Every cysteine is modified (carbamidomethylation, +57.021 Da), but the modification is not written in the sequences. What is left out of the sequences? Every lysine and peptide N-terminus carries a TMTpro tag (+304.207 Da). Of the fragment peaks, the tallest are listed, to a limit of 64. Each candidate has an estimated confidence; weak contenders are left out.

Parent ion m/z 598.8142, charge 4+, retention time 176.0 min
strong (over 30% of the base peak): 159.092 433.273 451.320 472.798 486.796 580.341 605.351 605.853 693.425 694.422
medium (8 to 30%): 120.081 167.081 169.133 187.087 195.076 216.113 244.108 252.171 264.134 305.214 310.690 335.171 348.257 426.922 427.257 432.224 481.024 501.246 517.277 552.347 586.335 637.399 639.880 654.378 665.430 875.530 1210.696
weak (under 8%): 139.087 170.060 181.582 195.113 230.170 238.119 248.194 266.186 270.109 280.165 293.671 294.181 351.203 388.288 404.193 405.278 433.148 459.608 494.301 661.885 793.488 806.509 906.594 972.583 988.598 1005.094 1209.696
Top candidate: QFLIS(+79.97)PPAS(+79.97)PPVGWK
Estimated probability: 0.99
Also possible: none found
PTMs: phosphorylation on S5 and phosphorylation on S9
Precursor mass error: -0.6 ppm
Share of listed intensity explained: 51%
Cleavages seen: 9 of 14
Measured neutral mass: 2391.228 Da
Peaks accounted for: 451.320 = y1, 580.341 = b2, 694.422 = y3, 433.273 = b1, 693.425 = b3, 159.092 = immonium W, 120.081 = immonium F, 310.690 = y2-NH3++, 637.399 = y2, 305.214 = tag ion, 216.113 = GW-CO internal, 875.530 = b5-H3PO4, 552.347 = a2, 665.430 = a3, 244.108 = GW internal, 494.301 = y6++, 806.509 = b4, 793.488 = y4, 972.583 = b6-H3PO4, 405.278 = a1, 195.113 = PP internal, 433.148 = S(+79.97)PPA internal, 294.181 = PPV internal, 351.203 = PPVG internal

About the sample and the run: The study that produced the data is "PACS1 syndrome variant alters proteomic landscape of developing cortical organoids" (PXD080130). Sample from Homo sapiens. The proteins underwent trypsin digestion. Measured on Orbitrap Fusion Lumos (HCD).